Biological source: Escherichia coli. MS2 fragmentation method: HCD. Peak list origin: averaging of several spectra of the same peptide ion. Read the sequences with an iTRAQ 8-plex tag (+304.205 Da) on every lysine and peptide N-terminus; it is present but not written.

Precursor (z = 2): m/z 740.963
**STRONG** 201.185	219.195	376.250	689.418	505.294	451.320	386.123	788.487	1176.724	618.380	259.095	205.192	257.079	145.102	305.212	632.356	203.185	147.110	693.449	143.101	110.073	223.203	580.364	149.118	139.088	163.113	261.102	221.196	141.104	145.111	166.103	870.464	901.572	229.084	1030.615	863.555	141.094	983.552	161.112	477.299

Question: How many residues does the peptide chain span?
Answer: The peptide has 8 residues.

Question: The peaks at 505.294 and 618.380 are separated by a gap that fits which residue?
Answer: The gap is 113.086, which matches leucine or isoleucine (L/I), residue mass 113.084.

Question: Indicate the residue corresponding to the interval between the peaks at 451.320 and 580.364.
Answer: For a gap of 129.044, the match is glutamate (E), with residue mass 129.043.

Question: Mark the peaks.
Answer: 451.32 -> y1 +K | 580.36 -> y2 +E | 693.45 -> y3 +L | 863.56 -> y5 +AV | 376.25 -> b1 +A | 505.29 -> b2 +E | 618.38 -> b3 +L | 689.42 -> b4 +A | 788.49 -> b5 +V | 901.57 -> b6 +L | 1030.62 -> b7 +E | 477.30 -> a2 | 305.21 -> whole tag

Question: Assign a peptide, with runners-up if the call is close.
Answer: AELAVLEK (high, 99%)